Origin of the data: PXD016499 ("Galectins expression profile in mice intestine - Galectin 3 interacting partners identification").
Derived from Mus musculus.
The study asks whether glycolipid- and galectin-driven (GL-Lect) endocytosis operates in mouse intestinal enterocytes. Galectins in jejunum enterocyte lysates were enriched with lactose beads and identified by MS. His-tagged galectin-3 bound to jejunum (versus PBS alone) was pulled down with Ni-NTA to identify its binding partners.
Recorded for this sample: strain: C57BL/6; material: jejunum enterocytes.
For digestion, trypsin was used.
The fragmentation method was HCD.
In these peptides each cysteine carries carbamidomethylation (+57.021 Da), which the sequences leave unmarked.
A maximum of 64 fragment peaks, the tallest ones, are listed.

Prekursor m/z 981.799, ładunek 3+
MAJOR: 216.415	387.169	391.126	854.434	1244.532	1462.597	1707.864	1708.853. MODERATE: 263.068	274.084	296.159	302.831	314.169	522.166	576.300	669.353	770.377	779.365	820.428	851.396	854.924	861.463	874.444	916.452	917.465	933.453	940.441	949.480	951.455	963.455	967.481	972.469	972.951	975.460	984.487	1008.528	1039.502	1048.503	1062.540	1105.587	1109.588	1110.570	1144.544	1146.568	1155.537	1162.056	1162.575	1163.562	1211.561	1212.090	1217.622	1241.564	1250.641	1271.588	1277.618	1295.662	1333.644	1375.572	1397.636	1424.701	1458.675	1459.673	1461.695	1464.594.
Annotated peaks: y5 at 576.300 | y10 at 1109.588 | y15 at 1707.864 | y15(2+) at 854.434 | b2 at 263.068 | b3 at 391.126 | b4 at 522.166 | y19-17(2+) at 1039.502 | y15 13C at 1708.853
Sequences that fit:
#1 DM(+15.99)QMVDLQTGTPWESVTFTALGTDRK, probability 0.90
Modifications: oxidation on M2; Formula: C126H199N33O44S2; Monoisotopic mass: 2942.3790 Da; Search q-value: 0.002; Protein: Mitochondrial chaperone BCS1 (Bcs1l, Q9CZP5); Species: Mus musculus; Measured neutral mass: 2942.375 Da; Residues the ladder does not order: D1-M2, V5-T11, P12-V16, T17-L21, G22-K26